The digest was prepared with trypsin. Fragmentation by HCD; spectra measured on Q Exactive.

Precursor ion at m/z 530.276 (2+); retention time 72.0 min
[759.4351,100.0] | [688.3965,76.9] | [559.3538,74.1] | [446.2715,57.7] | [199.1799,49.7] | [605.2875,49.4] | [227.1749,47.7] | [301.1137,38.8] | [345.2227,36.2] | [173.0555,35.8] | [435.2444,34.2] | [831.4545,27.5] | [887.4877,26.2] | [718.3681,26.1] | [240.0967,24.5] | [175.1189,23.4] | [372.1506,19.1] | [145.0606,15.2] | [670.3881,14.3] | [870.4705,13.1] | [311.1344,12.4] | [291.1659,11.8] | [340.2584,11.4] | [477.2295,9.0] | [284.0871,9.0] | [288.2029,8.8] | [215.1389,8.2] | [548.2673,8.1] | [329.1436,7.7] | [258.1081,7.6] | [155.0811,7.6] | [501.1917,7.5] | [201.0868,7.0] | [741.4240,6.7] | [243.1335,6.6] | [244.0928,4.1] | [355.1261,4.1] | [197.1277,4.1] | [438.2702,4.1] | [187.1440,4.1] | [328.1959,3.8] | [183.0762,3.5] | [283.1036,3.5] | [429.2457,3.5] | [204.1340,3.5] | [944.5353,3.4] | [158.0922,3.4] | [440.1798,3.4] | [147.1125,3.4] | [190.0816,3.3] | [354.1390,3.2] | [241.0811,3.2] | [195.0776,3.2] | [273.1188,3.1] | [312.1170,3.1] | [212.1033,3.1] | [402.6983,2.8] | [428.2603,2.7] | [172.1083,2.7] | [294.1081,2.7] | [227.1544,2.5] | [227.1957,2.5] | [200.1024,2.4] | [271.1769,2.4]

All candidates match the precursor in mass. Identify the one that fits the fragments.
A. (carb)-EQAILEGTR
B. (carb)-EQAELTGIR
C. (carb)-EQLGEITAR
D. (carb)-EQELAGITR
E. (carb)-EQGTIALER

Choose B, (carb)-EQAELTGIR.

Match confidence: 0.90
Assigned peaks:
145.0606,a1
158.0922,y1-NH3
172.1083,int. QA-CO
173.0555,b1
175.1189,y1
183.0762,int. AE-H2O
187.1440,int. LT-CO
197.1277,int. LT-H2O
200.1024,int. QA
201.0868,int. AE
215.1389,int. LT
243.1335,int. EL
271.1769,y2-NH3
273.1188,a2
283.1036,b2-H2O
284.0871,b2-NH3
288.2029,y2
301.1137,b2
311.1344,int. QAE-H2O
328.1959,y3-NH3
329.1436,int. QAE
345.2227,y3
354.1390,b3-H2O
355.1261,b3-NH3
372.1506,b3
428.2603,y4-H2O
429.2457,y4-NH3
435.2444,y8-H2O++
446.2715,y4
501.1917,b4
559.3538,y5
670.3881,y6-H2O
688.3965,y6
741.4240,y7-H2O
759.4351,y7
870.4705,y8-NH3
887.4877,y8